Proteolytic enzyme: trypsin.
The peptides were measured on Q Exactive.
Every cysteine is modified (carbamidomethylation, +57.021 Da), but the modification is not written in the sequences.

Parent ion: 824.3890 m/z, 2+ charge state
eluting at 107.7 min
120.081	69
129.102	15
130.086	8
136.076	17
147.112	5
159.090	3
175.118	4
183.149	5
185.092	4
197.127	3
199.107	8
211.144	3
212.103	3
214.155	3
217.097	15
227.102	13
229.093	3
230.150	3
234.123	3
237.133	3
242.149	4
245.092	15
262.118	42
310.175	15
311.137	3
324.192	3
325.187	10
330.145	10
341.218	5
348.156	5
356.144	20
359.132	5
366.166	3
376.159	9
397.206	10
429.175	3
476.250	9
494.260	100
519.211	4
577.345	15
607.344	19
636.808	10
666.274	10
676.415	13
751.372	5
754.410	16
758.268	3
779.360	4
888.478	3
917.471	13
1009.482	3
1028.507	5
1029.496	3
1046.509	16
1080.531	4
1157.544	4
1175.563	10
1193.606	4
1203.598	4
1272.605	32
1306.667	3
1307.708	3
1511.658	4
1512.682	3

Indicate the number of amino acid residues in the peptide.
Residue count: 13.

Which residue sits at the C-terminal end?
The residue is lysine (K).

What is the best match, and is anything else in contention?
FNNPEEYFLPSYK
Assignment confidence: confident, 99%

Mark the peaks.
{"y1": 147.112, "y2": 310.175, "y3": 397.206, "y4": 494.260, "y5": 607.344, "y6": 754.410, "y7": 917.471, "y8": 1046.509, "y9": 1175.563, "y10": 1272.605, "y10^2": 636.808, "b2": 262.118, "b3": 376.159, "y1-H2O": 129.102, "y1-NH3": 130.086, "y4-H2O": 476.250, "y8-H2O": 1028.507, "y8-NH3": 1029.496, "y9-H2O": 1157.544, "b2-NH3": 245.092, "b3-NH3": 359.132, "a2": 234.123, "internal-LP-CO": 183.149, "internal-PS": 185.092, "internal-PE-CO": 199.107, "internal-LP": 211.144, "internal-NP": 212.103, "internal-PE": 227.102, "internal-NN": 229.093, "internal-YF": 311.137, "internal-PSY-H2O": 330.145, "internal-PSY": 348.156, "internal-PEE": 356.144, "internal-PEEYF": 666.274, "internal-PEEYFL": 779.360, "F immonium": 120.081, "Y immonium": 136.076}

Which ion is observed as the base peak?
The ion y4 accounts for m/z 494.260: the last 4 residues (PSYK), charge 1+.